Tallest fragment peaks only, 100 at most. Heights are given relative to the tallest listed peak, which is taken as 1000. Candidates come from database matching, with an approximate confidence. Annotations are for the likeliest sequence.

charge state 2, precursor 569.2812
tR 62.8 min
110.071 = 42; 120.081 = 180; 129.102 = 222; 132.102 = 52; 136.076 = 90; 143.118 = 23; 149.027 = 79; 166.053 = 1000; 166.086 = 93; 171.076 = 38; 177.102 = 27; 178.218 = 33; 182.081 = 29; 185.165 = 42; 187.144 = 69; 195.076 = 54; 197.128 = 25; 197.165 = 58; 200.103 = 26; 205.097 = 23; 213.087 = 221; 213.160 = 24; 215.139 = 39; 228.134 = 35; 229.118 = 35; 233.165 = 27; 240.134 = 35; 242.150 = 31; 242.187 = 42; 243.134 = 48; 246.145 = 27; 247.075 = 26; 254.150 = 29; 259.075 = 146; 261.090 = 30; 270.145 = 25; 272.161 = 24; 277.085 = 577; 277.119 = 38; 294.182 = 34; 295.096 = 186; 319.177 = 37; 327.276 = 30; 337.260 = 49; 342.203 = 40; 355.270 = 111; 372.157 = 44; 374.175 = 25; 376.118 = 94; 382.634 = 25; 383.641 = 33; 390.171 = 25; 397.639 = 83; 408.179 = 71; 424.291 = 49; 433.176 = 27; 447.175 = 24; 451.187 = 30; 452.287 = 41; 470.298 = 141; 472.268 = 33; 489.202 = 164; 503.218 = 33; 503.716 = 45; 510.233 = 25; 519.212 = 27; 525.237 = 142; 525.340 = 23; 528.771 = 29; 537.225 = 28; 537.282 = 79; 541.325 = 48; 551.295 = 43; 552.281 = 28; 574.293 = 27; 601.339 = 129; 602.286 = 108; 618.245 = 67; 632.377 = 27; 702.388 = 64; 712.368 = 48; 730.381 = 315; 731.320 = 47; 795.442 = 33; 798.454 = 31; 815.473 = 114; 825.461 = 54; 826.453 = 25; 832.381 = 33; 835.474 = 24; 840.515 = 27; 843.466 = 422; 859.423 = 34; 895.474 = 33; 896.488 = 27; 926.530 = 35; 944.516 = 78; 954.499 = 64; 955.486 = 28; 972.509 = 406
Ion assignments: 166.053 (y_1), 215.139 (int(EL-CO)), 229.118 (int(LD)), 242.187 (b_2), 243.134 (int(EL)), 247.075 (int(DM)), 261.090 (int(ME)), 277.085 (y_2-H2O), 295.096 (y_2), 327.276 (a_3), 337.260 (b_3-H2O), 342.203 (int(LLD)), 355.270 (b_3), 374.175 (int(MEL)), 376.118 (int(DME)), 390.171 (y_3-H2O), 408.179 (y_3), 452.287 (b_4-H2O), 470.298 (b_4), 489.202 (int(LDME)), 503.218 (int(MELE)), 519.212 (y_4-H2O), 537.225 (y_4), 537.282 (precursor-CH4SO++), 601.339 (b_5), 702.388 (a_6), 712.368 (b_6-H2O), 730.381 (b_6), 815.473 (a_7), 825.461 (b_7-H2O), 832.381 (y_7-CH4SO), 843.466 (b_7), 944.516 (a_8), 954.499 (b_8-H2O), 955.486 (b_8-NH3), 972.509 (b_8)
Match: KLLDMELEM[Oxidation] [99%]
Mods: oxidation on M9
Formula: C48H84N10O17S2
Mass error: +1.9 ppm
Backbone bonds with an ion: 7 of 8
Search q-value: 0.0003
Species: Homo sapiens

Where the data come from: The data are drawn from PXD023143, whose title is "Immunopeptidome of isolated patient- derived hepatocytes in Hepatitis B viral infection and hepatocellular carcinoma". organism=Homo sapiens. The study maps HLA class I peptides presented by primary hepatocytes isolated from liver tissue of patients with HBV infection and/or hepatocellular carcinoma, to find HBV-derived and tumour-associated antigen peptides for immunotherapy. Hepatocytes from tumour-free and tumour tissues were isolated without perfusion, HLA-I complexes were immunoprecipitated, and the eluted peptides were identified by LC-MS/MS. Sample conditions: extract: HLA-I bound peptides (immunoprecipitation). The samples were not digested with a protease. Recorded with HCD fragmentation (instrument: Orbitrap Fusion Lumos).